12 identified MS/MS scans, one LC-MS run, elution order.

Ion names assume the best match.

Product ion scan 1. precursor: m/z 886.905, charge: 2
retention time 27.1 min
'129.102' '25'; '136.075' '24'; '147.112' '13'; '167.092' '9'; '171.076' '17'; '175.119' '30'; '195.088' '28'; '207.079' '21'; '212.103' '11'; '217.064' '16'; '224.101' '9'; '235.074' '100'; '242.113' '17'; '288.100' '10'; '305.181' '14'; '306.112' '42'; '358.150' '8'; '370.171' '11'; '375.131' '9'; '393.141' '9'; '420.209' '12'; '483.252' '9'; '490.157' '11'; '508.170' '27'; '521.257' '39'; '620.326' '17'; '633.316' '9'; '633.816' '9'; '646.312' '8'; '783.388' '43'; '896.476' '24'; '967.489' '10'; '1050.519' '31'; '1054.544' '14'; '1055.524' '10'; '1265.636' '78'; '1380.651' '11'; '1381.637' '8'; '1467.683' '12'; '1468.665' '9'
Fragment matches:
147.112,y1 +K
305.181,y3 +SA
420.209,y4 +D
521.257,y5 +T
620.326,y6 +V
783.388,y7 +Y
896.476,y8 +I
1054.544,y10 +SA
1265.636,y12 +PN
633.316,y12²⁺
1380.651,y13 +D
1467.683,y14 +S
235.074,b2 +M[Oxidation]S
306.112,b3 +A
393.141,b4 +S
508.170,b5 +D
129.102,y1-H2O
171.076,b2-CH4SO
217.064,b2-H2O
242.113,b3-CH4SO
288.100,b3-H2O
375.131,b4-H2O
490.157,b5-H2O
207.079,a2
212.103,int PN
370.171,int PNSA
136.075,imm. Y
633.816,y12²⁺+i
Shortlist:
- M[Oxidation]SASDPNSAIYVTDSAK, probability 0.99
Share of listed intensity explained: 79%
Bonds covered: 12 of 16

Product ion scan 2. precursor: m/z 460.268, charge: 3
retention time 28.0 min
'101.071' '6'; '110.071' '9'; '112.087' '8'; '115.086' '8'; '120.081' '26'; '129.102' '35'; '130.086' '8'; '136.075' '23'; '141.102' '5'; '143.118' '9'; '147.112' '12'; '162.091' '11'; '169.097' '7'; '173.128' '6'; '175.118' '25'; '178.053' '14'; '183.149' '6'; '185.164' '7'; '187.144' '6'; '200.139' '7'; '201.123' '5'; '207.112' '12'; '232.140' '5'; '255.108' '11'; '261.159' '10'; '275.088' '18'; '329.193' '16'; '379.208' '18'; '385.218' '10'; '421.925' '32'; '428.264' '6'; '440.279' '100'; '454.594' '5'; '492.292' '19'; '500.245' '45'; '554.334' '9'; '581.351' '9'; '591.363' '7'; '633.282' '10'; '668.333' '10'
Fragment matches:
175.118,y1 +R
232.140,y2 +G
329.193,y3 +P
440.279,y8²⁺
554.334,y10²⁺ +LD
421.925,y11³⁺ +R
385.218,b3 +DRL
500.245,b4 +D
668.333,b6 +PA
581.351,y5-NH3
255.108,b2-NH3
454.594,precursor-NH3³⁺
141.102,int PA-CO
169.097,int PA
112.087,imm. R-NH3
Shortlist:
- DRLDPALLRPGR, probability 0.99
Share of listed intensity explained: 50%
Bonds covered: 8 of 11

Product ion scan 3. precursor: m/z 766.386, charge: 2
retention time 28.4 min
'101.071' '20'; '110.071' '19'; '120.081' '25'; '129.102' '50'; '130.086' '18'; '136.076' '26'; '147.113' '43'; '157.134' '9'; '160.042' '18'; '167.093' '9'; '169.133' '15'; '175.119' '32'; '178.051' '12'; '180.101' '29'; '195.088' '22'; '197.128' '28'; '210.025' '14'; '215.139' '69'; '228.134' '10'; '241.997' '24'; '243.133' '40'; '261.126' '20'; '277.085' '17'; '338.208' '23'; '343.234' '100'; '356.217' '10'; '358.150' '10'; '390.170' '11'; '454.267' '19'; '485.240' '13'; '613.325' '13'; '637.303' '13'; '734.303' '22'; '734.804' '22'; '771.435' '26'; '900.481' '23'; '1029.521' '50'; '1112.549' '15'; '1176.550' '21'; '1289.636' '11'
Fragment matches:
147.113,y1 +K
343.234,y3 +PV
771.435,y7
900.481,y8 +E
1029.521,y9 +E
1176.550,y10 +M[Oxidation]
1289.636,y11 +L
243.133,b2 +EI
356.217,b3 +L
129.102,y1-H2O
130.086,y1-NH3
454.267,y4-NH3
338.208,b3-H2O
485.240,b4-H2O
215.139,a2
169.133,int PV-CO
197.128,int PV
228.134,int VQ
261.126,int LM[Oxidation]
277.085,int M[Oxidation]E
390.170,int LM[Oxidation]E
101.071,imm. Q
Shortlist:
- EILM[Oxidation]EESNVQPVK, probability 0.99
Share of listed intensity explained: 66%
Bonds covered: 7 of 12

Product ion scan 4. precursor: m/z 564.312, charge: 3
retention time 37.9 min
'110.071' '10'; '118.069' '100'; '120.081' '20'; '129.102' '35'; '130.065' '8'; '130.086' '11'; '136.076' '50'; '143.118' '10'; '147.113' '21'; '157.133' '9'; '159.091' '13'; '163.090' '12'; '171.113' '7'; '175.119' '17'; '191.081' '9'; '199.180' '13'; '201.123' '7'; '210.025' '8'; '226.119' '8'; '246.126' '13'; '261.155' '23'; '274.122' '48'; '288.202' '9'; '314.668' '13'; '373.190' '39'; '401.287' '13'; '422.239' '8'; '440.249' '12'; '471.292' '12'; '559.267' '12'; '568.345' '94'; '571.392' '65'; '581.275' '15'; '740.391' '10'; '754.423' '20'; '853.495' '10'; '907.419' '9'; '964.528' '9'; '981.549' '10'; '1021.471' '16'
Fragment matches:
175.119,y1 +R
288.202,y2 +L
401.287,y3 +L
571.392,y5 +GL
907.419,b9
1021.471,b10 +N
199.180,a2
110.071,imm. H
Shortlist:
- ILDHGQAGDNVGLLLR, probability 0.90
Share of listed intensity explained: 18%
Bonds covered: 6 of 15

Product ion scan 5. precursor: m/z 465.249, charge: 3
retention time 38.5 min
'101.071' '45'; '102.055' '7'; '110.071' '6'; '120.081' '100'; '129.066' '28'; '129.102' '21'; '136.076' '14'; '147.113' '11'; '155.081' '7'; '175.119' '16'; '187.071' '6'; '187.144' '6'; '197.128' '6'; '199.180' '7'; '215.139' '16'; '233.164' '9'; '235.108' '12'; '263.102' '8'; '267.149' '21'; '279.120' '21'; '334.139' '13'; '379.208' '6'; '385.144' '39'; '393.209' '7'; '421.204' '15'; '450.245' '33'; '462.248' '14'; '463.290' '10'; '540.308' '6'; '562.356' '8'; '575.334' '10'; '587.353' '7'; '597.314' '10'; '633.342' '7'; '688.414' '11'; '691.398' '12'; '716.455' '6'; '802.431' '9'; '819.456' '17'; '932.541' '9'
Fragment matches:
147.113,y1 +K
463.290,y4 +TSK
562.356,y5 +V
691.398,y6 +E
819.456,y7 +Q
932.541,y8 +L
540.308,y9²⁺ +F
633.342,y11²⁺ +AD
129.066,b2 +GA
129.102,y1-H2O
802.431,y7-NH3
101.071,a2
187.071,int AD
235.108,int DF-CO
263.102,int DF
334.139,int ADF
102.055,imm. E
120.081,imm. F
Shortlist:
- GAADFLQEVTSKK, probability 0.99
Share of listed intensity explained: 53%
Bonds covered: 8 of 12

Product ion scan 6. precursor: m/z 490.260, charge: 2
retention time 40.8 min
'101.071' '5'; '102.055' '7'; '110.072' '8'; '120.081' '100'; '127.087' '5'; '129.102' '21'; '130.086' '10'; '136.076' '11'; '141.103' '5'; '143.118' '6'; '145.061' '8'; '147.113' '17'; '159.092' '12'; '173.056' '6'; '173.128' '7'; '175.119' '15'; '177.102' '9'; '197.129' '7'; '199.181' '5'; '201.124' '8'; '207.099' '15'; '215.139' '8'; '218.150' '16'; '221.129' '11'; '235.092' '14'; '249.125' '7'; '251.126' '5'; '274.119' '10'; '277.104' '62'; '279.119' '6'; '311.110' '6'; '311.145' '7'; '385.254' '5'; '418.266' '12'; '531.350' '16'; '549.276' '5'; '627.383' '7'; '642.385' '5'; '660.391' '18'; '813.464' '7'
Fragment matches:
147.113,y1 +K
218.150,y2 +A
418.266,y4 +SI
531.350,y5 +I
660.391,y6 +E
173.056,b2 +DG
129.102,y1-H2O
130.086,y1-NH3
201.124,y2-NH3
642.385,y6-H2O
145.061,a2
102.055,imm. E
120.081,imm. F
Shortlist:
- DGFEISIAK, probability 0.99
Share of listed intensity explained: 47%
Bonds covered: 6 of 8

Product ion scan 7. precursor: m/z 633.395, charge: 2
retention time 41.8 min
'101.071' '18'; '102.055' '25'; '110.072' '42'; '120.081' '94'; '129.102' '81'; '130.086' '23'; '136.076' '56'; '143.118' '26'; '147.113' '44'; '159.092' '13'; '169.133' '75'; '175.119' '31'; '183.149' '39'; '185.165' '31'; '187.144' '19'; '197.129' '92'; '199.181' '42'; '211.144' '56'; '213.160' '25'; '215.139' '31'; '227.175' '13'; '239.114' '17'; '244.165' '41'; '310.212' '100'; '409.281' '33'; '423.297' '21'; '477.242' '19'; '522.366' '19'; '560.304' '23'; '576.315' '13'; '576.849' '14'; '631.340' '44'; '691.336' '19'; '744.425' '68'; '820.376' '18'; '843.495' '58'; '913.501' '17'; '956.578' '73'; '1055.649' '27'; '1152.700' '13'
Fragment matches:
147.113,y1 +K
244.165,y2 +P
560.304,y6
631.340,y7 +A
744.425,y8 +L
843.495,y9 +V
956.578,y10 +L
1055.649,y11 +V
1152.700,y12 +P
576.849,y12²⁺
211.144,b2 +IP
310.212,b3 +V
423.297,b4 +L
522.366,b5 +V
129.102,y1-H2O
130.086,y1-NH3
183.149,a2
169.133,int PV-CO
185.165,int VL-CO
197.129,int PV
213.160,int VL
409.281,int PVLV
Shortlist:
- IPVLVLATAGSPK, probability 0.99
Share of listed intensity explained: 66%
Bonds covered: 9 of 12

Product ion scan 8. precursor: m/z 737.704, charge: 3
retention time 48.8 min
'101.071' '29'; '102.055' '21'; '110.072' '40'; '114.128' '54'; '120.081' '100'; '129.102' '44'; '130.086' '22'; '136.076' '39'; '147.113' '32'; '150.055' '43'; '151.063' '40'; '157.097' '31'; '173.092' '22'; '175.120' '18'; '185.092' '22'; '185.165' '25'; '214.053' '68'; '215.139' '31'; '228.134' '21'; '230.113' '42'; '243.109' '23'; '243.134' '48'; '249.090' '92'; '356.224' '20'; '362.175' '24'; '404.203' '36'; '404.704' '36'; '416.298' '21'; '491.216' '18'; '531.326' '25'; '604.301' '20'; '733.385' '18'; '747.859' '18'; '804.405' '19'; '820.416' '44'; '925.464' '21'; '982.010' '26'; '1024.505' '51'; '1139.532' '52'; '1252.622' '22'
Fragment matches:
147.113,y1 +K
416.298,y3 +RI
531.326,y4 +D
733.385,y6 +SD
820.416,y7 +S
1024.505,y9 +GF
1139.532,y10 +D
1252.622,y11 +L
747.859,y13²⁺ +NQ
804.405,y14²⁺ +L
925.464,y16²⁺ +EL
982.010,y17²⁺ +L
249.090,b2 +TM[Oxidation]
362.175,b3 +L
491.216,b4 +E
604.301,b5 +L
129.102,y1-H2O
130.086,y1-NH3
185.092,b2-CH4SO
215.139,int LE-CO
228.134,int LN
243.109,int NQ
243.134,int LE
101.071,imm. Q
102.055,imm. E
120.081,imm. F
Shortlist:
- TM[Oxidation]LELLNQLDGFSSDDRIK, probability 0.99
Share of listed intensity explained: 63%
Bonds covered: 13 of 18

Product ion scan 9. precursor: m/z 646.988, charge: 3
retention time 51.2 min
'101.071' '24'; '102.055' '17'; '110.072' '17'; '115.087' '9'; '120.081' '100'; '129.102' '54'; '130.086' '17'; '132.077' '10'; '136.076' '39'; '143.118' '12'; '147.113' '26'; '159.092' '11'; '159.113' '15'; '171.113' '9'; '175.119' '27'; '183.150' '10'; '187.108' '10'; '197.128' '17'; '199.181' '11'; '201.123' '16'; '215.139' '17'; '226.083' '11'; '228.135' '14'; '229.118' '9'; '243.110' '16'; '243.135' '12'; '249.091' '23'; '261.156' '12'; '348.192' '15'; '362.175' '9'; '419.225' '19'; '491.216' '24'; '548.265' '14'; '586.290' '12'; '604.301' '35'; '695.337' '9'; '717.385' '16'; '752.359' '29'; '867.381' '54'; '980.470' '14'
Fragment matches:
147.113,y1 +K
261.156,y2 +N
348.192,y3 +S
419.225,y4 +A
548.265,y5 +E
695.337,y6 +F
752.359,y7 +G
867.381,y8 +D
980.470,y9 +L
249.091,b2 +TM[Oxidation]
362.175,b3 +L
491.216,b4 +E
604.301,b5 +L
717.385,b6 +L
129.102,y1-H2O
130.086,y1-NH3
586.290,b5-H2O
201.123,int LD-CO
215.139,int LE-CO
228.135,int LN
229.118,int LD
243.110,int NQ
243.135,int LE
101.071,imm. Q
102.055,imm. E
120.081,imm. F
Shortlist:
- TM[Oxidation]LELLNQLDGFEASNK, probability 0.99
Share of listed intensity explained: 75%
Bonds covered: 14 of 16

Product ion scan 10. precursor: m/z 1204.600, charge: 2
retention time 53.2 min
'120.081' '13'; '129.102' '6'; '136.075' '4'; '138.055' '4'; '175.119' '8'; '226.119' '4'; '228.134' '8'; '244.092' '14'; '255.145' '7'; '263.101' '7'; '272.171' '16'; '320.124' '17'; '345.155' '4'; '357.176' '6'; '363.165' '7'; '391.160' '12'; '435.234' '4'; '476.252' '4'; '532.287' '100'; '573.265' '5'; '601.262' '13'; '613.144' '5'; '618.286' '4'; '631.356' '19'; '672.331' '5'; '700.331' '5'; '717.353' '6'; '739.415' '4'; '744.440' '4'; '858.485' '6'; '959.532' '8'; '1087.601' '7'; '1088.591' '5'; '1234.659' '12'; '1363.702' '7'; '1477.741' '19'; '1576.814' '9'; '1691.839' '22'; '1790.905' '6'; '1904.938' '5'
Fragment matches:
175.119,y1 +R
272.171,y2 +P
435.234,y3 +Y
532.287,y4 +P
631.356,y5 +V
744.440,y6 +L
858.485,y7 +N
959.532,y8 +T
1234.659,y10 +FQ
1363.702,y11 +E
1477.741,y12 +N
1576.814,y13 +V
1691.839,y14 +D
1790.905,y15 +V
1904.938,y16 +N
263.101,b2 +FD
320.124,b3 +G
391.160,b4 +A
618.286,b6 +LN
717.353,b7 +V
255.145,y2-NH3
601.262,b6-NH3
700.331,b7-NH3
363.165,a4
228.134,int LN
244.092,int NE
357.176,int DGAL
120.081,imm. F
136.075,imm. Y
Shortlist:
- FDGALNVDVNEFQTNLVPYPR, probability 0.99
Share of listed intensity explained: 88%
Bonds covered: 18 of 20

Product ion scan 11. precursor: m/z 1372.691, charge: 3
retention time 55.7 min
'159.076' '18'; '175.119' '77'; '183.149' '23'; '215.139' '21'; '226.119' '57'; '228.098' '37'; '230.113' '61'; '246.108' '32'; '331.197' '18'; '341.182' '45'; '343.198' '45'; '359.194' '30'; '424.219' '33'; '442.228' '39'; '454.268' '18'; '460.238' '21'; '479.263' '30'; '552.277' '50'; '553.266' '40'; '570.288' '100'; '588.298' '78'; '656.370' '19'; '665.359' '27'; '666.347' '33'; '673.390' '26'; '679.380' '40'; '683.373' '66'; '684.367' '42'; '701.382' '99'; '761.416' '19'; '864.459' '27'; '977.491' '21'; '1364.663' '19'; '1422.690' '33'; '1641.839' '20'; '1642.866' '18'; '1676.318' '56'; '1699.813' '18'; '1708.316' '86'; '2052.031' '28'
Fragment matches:
175.119,y1 +R
679.380,y5
864.459,y7 +GQ
1641.839,y14
2052.031,y18
1422.690,y25²⁺
1708.316,y30²⁺
159.076,b2 +TG
246.108,b3 +S
359.194,b4 +I
460.238,b5 +T
588.298,b6 +Q
701.382,b7 +I
424.219,y7-NH3²⁺
1699.813,y30-NH3²⁺
228.098,b3-H2O
341.182,b4-H2O
442.228,b5-H2O
570.288,b6-H2O
683.373,b7-H2O
1364.663,b26-H2O²⁺
331.197,a4
673.390,a7
215.139,int IT
230.113,int TQ
343.198,int ITQ
Shortlist:
- TGSITQIPILTM[Oxidation]PNDDITHPTPDLTGYITEGQIYIDR, probability 0.90
Share of listed intensity explained: 71%
Bonds covered: 12 of 36

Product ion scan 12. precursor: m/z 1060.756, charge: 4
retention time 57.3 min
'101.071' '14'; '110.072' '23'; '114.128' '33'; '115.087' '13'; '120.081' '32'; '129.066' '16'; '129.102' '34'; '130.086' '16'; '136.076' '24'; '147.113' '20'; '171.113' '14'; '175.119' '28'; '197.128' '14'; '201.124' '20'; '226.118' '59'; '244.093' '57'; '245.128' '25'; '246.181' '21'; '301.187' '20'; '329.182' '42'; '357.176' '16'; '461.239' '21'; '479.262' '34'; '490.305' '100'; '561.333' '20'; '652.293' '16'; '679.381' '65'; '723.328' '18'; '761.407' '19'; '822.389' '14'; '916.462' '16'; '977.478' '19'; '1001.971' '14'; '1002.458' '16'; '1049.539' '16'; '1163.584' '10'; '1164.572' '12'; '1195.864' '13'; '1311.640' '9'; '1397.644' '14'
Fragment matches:
147.113,y1 +K
246.181,y2 +V
197.128,y3²⁺ +F
490.305,y4 +P
561.333,y5 +A
1049.539,y9
1397.644,y12 +SC[Carbamidomethyl]T
129.066,b2 +GA
244.093,b3 +D
357.176,b4 +I
916.462,b9
129.102,y1-H2O
130.086,y1-NH3
101.071,a2
329.182,a4
171.113,int VA
245.128,int PF
461.239,int PTYV
110.072,imm. H
120.081,imm. F
136.076,imm. Y
Shortlist:
- GADIPTYVVGVNEQDYSHEVANIVSNASC[Carbamidomethyl]TTNC[Carbamidomethyl]LAPFVK, probability 0.90
Share of listed intensity explained: 56%
Bonds covered: 11 of 38

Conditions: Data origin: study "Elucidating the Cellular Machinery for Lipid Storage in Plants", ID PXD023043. Source organism: Nicotiana benthamiana. The sample: material: leaf GFP affinity capture eluate; extract: GFP-Trap pull-down, in-gel trypsin digest. Cleaved with trypsin. Which instrument? Q Exactive.